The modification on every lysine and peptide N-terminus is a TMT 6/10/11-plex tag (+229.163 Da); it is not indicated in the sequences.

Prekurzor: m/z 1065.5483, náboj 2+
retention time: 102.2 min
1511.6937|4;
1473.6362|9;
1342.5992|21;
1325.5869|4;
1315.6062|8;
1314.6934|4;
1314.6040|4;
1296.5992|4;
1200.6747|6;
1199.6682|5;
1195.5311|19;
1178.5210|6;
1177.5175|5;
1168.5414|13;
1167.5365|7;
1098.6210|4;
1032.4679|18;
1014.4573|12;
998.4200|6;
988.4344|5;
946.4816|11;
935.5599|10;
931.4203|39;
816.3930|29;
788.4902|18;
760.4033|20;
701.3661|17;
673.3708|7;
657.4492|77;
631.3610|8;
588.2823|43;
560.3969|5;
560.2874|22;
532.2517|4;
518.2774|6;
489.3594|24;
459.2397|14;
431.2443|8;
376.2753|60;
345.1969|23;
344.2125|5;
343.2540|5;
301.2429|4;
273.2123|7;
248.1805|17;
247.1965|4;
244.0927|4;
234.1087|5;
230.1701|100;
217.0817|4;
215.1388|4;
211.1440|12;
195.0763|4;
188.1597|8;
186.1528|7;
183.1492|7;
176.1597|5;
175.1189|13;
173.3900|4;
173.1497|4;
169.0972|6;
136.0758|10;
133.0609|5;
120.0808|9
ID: DNEIDDTYFMPALK
Chance of being right: 0.99
Calculated mass: 2129.0757 Da; Cleavages seen: 13 of 13; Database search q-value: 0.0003; From protein: Probable cytochrome P450 28d1 (Cyp28d1, Q9VMT5); Protein positions: 478-491; Species: Drosophila melanogaster; Neutral mass: 2129.082 Da; Order taken from the database: none
Assigned peaks:
120.08 immonium F
136.08 immonium Y
169.10 int PA
217.08 int DT
230.17 intact tag
244.09 int NE
345.20 b1+
376.28 y1+
431.24 a2+
459.24 b2+
489.36 y2+
560.29 a3+
560.40 y3+
588.28 b3+
657.45 y4+
673.37 a4+
701.37 b4+
788.49 y5+
816.39 b5+
931.42 b6+
935.56 y6+
1014.46 b7-H2O+
1032.47 b7+
1098.62 y7+
1167.54 a8+
1177.52 b8-H2O+
1178.52 b8-H2O+ M+1
1195.53 b8+
1199.67 y8+
1200.67 y8+ M+1
1314.60 a9+
1314.69 y9+
1342.60 b9+
1473.64 b10+

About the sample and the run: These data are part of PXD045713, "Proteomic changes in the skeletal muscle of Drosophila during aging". organism=Drosophila melanogaster. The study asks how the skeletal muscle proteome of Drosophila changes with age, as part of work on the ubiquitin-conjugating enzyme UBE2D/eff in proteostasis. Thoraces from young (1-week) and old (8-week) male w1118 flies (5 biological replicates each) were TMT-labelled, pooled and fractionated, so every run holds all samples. Recorded for this sample: run type: fraction series; strain: w1118; material: thorax (skeletal muscle), male; mixed conditions: age 1 week and 8 weeks; fraction: 13. The peptides result from digestion with trypsin. Fragmentation: HCD; instrument: Orbitrap Fusion.